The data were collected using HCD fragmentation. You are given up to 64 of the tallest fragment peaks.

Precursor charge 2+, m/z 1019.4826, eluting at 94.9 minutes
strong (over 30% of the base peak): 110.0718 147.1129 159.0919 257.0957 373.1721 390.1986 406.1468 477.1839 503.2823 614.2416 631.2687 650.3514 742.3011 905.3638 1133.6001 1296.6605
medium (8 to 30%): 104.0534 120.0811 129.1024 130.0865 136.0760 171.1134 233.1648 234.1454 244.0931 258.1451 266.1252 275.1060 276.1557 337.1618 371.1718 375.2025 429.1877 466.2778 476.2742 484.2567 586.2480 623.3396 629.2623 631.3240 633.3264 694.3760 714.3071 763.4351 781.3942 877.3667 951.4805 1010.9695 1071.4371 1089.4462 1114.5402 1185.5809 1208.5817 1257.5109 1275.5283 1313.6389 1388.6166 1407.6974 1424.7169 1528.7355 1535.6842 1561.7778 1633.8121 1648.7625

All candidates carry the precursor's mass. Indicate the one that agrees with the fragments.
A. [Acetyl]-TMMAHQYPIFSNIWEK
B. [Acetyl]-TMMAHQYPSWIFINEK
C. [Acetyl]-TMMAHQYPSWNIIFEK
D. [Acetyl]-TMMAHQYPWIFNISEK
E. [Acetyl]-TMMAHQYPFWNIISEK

It is B, [Acetyl]-TMMAHQYPSWIFINEK. A count of matched b and y ions gives 13 for A, 22 for B, 16 for C, 14 for D and 14 for E.

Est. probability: 99%
Annotation:
ion	m/z
immonium M	104.0534
immonium H	110.0718
immonium F	120.0811
y1-18	129.1024
y1-17	130.0865
immonium Y	136.0760
y1	147.1129
immonium W	159.0919
int. NE	244.0931
b2-18	257.0957
y2-18	258.1451
int. HQ	266.1252
b2	275.1060
y2	276.1557
int. AHQ	337.1618
int. PSW	371.1718
y3-17	373.1721
int. FIN	375.2025
y3	390.1986
b3	406.1468
int. HQY	429.1877
b4	477.1839
int. PSWI	484.2567
y4	503.2823
a5	586.2480
b5	614.2416
b10-18^2	629.2623
int. PSWIF	631.3240
y5-17	633.3264
y5	650.3514
a6	714.3071
b6	742.3011
y6	763.4351
y12^2	781.3942
a7	877.3667
b7	905.3638
parent-17^2	1010.9695
b9-18	1071.4371
b9	1089.4462
y9	1133.6001
b10-18	1257.5109
b10	1275.5283
y10	1296.6605
b11	1388.6166
y11-17	1407.6974
y11	1424.7169
b12	1535.6842
y12	1561.7778
b13	1648.7625